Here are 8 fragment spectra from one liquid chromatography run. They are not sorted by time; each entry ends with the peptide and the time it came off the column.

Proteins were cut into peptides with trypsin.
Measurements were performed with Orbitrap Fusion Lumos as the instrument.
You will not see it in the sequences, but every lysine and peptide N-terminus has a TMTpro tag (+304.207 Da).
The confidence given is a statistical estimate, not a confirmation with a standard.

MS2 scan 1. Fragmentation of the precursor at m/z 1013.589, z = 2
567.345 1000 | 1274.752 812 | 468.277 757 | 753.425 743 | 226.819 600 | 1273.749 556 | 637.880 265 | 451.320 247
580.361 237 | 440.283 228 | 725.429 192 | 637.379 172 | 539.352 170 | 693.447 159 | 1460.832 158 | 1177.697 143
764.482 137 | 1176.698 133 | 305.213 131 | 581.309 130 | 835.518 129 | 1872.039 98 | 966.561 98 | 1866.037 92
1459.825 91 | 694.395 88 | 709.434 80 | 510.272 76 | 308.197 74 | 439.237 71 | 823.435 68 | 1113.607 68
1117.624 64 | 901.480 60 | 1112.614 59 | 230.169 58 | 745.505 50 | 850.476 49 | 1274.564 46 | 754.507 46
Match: YVWPPLMAAIEK
Conf.: confident, 99%
Assigned peaks: b2 at 567.345, y9 isotope at 1274.752, b1 at 468.277, b3 at 753.425, y9 at 1273.749, y9++ isotope at 637.880, y1 at 451.320, y2 at 580.361, a1 at 440.283, a3 at 725.429, y9++ at 637.379, a2 at 539.352, y3 at 693.447, y10 isotope at 1460.832, y8 isotope at 1177.697, y4 at 764.482, y8 at 1176.698, whole tag at 305.213, internal PPLMAA at 581.309, y5 at 835.518, y6 at 966.561, y10 at 1459.825, internal PPLMA at 510.272, internal PPL at 308.197, internal PPLM at 439.237, b4 at 850.476
RT: 92.2 min

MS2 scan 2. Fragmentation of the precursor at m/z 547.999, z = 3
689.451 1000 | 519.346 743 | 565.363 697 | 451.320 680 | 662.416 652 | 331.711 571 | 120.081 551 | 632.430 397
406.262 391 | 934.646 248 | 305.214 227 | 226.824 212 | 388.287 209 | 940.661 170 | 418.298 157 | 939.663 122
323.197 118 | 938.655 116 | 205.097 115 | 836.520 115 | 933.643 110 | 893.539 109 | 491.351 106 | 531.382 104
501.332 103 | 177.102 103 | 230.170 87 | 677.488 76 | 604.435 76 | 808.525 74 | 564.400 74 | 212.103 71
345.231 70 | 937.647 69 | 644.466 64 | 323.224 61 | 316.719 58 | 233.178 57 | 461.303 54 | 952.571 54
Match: TIIGFGSPNK
Conf.: confident, 99%
Assigned peaks: b4 at 689.451, b2 at 519.346, y2 at 565.363, y1 at 451.320, y3 at 662.416, y3++ at 331.711, F immonium at 120.081, b3 at 632.430, b1 at 406.262, whole tag at 305.214, y3-NH3++ at 323.197, internal GF at 205.097, b5 at 836.520, b6 at 893.539, a2 at 491.351, b2-H2O at 501.332, internal GF-CO at 177.102, a3 at 604.435, a5 at 808.525, internal PN at 212.103
RT: 70.0 min

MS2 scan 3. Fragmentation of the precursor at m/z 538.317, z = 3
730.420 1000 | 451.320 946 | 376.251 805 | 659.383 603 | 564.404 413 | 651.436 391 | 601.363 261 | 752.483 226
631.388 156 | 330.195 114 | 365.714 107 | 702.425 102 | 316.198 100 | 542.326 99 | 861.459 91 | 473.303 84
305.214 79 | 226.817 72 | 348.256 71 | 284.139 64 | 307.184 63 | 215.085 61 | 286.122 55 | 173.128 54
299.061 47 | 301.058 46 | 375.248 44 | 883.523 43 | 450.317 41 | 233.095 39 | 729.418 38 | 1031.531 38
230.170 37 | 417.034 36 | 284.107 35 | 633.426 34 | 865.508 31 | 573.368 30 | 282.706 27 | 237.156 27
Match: APWAMTSLK
Conf.: confident, 99%
Assigned peaks: b4 at 730.420, y1 at 451.320, b1 at 376.251, b3 at 659.383, y2 at 564.404, y3 at 651.436, y4 at 752.483, a3 at 631.388, a4 at 702.425, b5 at 861.459, b2 at 473.303, whole tag at 305.214, a1 at 348.256, internal PW at 284.139, internal MT-H2O at 215.085, y5 at 883.523, internal MT at 233.095, b7-H2O at 1031.531, y3-H2O at 633.426, y5-H2O at 865.508, y2++ at 282.706
RT: 77.6 min

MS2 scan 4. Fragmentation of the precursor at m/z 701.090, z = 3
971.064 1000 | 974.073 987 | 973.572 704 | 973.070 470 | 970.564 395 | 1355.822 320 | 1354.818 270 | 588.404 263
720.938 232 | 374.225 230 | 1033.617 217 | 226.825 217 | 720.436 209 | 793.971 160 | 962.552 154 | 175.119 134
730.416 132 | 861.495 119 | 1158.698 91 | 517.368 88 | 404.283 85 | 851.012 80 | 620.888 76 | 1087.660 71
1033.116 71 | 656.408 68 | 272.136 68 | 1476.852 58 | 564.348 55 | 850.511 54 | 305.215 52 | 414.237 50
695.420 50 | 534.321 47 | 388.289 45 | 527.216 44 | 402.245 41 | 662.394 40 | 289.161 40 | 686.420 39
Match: GATGRPVALLAQFLLNR
Conf.: confident, 99%
Assigned peaks: y12 isotope at 1355.822, y12 at 1354.818, b12++ isotope at 720.938, b5++ at 374.225, b12++ at 720.436, b13++ at 793.971, y1 at 175.119, b5-NH3 at 730.416, y7 at 861.495, y10 at 1158.698, b14++ isotope at 851.012, b10++ at 620.888, y9 at 1087.660, b11++ at 656.408, y2-NH3 at 272.136, b9++ at 564.348, b14++ at 850.511, whole tag at 305.215, b6-NH3++ at 414.237, precursor-NH3+++ at 695.420, b3 at 534.321, y3 at 402.245, y5 at 662.394, y2 at 289.161
RT: 90.0 min

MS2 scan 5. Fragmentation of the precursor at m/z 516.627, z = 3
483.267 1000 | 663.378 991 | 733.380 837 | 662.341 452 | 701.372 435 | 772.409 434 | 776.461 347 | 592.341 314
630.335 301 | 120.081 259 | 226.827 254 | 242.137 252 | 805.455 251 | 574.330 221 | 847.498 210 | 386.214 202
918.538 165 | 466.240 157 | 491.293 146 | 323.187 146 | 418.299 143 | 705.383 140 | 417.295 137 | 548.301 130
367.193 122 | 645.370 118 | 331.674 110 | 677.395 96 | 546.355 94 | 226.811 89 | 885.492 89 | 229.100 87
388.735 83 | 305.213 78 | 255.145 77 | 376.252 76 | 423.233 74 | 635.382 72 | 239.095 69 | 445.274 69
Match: WTALAAFPGGPR
Conf.: confident, 99%
Assigned peaks: y5 at 483.267, b3 at 663.378, y7 at 701.372, y8 at 772.409, b4 at 776.461, b2 at 592.341, y6 at 630.335, F immonium at 120.081, y5++ at 242.137, b2-H2O at 574.330, b5 at 847.498, y4 at 386.214, b6 at 918.538, y5-NH3 at 466.240, b1 at 491.293, b3-H2O at 645.370, y9 at 885.492, whole tag at 305.213, y2-NH3 at 255.145, a3 at 635.382
RT: 82.1 min

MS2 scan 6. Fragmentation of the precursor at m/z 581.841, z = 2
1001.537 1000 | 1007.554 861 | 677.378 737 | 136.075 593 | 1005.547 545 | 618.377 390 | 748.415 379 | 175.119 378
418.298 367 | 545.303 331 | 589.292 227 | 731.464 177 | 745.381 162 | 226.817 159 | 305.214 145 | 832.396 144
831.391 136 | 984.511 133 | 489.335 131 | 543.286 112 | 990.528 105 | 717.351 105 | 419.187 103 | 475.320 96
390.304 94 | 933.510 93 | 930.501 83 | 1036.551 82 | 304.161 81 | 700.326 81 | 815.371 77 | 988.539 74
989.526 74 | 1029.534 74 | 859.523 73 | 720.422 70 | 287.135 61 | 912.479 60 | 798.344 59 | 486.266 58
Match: LAELQER
Conf.: confident, 99%
Assigned peaks: b3 at 618.377, y1 at 175.119, b1 at 418.298, y4 at 545.303, b4 at 731.464, y6 at 745.381, whole tag at 305.214, b2 at 489.335, a1 at 390.304, y2 at 304.161, b5 at 859.523, y2-NH3 at 287.135
RT: 52.8 min

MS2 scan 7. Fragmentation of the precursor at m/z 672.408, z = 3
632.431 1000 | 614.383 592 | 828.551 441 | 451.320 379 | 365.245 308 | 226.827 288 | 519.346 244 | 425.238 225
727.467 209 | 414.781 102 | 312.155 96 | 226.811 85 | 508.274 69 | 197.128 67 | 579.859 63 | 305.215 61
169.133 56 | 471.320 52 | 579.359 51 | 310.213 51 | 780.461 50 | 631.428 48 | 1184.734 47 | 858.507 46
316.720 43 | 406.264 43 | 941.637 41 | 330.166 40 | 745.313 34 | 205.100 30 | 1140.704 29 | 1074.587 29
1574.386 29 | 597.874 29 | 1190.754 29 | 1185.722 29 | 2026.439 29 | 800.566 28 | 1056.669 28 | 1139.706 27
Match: TLLPVLDTMLYK
Conf.: confident, 99%
Assigned peaks: b3 at 632.431, y2 at 614.383, b5 at 828.551, y1 at 451.320, b2 at 519.346, internal PVLD at 425.238, y3 at 727.467, internal LDT-H2O at 312.155, internal PV at 197.128, whole tag at 305.215, internal PV-CO at 169.133, internal LPV at 310.213, y4 at 858.507, b1 at 406.264, b6 at 941.637, internal LDT at 330.166, b8-H2O isotope at 1140.704, y6 at 1074.587, b7 at 1056.669, b8-H2O at 1139.706
RT: 93.7 min

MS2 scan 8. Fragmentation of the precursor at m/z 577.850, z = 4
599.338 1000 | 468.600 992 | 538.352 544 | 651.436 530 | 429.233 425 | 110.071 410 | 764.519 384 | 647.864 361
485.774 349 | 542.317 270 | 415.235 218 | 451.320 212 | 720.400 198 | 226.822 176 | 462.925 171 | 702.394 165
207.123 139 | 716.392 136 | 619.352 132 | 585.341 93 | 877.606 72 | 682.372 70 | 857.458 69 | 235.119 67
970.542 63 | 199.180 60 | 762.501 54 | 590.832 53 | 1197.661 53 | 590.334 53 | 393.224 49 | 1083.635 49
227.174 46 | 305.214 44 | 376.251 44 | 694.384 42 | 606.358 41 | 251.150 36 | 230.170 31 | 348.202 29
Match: WQTHLINPHIILSK
Conf.: confident, 99%
Assigned peaks: b7++ at 599.338, y2 at 538.352, y3 at 651.436, b4++ at 429.233, H immonium at 110.071, y4 at 764.519, b8++ at 647.864, b5++ at 485.774, b6++ at 542.317, y1 at 451.320, b3 at 720.400, b3-H2O at 702.394, internal PH-CO at 207.123, b9++ at 716.392, b2 at 619.352, y5 at 877.606, b4 at 857.458, internal PH at 235.119, b5 at 970.542, internal LI-CO at 199.180, b7-H2O++ isotope at 590.832, b7 at 1197.661, b7-H2O++ at 590.334, b6 at 1083.635, internal LI at 227.174, whole tag at 305.214, internal HL at 251.150, internal PHI at 348.202
RT: 76.5 min